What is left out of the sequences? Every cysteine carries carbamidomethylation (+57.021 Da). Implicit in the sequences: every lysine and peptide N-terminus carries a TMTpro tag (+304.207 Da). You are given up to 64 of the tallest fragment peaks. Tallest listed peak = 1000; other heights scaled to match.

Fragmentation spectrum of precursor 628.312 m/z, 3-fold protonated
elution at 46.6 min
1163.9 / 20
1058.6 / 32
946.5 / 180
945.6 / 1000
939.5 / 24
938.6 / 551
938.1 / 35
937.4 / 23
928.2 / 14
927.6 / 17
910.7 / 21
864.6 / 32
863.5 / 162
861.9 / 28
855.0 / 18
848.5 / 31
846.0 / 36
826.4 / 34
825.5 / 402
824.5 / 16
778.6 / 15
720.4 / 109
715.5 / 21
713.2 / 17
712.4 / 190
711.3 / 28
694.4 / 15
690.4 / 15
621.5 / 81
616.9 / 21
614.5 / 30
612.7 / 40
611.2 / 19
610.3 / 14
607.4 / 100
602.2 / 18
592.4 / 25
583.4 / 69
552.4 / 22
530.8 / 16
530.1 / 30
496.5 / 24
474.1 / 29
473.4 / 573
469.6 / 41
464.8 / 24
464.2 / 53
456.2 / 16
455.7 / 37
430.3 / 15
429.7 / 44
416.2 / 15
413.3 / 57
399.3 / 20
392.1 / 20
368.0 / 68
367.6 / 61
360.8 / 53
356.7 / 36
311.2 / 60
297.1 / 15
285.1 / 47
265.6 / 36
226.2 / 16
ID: SCCLIPQHSGTYR
How sure: firm, 99%
PTMs: only the fixed ones | Chemical formula: C73[13C]7H128N22[15N]2O24S2 | Matched intensity: 68% | Cleavages seen: 8 of 12 | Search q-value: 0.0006 | Protein: Gamma-crystallin B (Crygb, P04344) | Position in protein: 78-90 | Species: Mus musculus | Order taken from the database: S1-C2, G10-R13
Fragment ions: 360.8 -> y6++; 473.4 -> y8++; 496.5 -> y4; 530.1 -> y9++; 552.4 -> b2; 583.4 -> y5; 712.4 -> b3; 713.2 -> b3 M+1; 720.4 -> y6; 825.5 -> b4; 826.4 -> b4 M+1; 846.0 -> b12-H2O++; 848.5 -> y7; 938.6 -> b5; 939.5 -> b5 M+1; 945.6 -> y8; 946.5 -> y8 M+1; 1058.6 -> y9

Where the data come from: Sample origin: Mus musculus. Sample details: material: retina; mixed conditions: nine mouse strains at 4, 12 and 18 months, both sexes, plus pooled carrier channel. Proteolytic enzyme: trypsin. Instrument used: Orbitrap Eclipse. Fragmentation used: CID. Expect fragment mass errors of up to 0.5 m/z.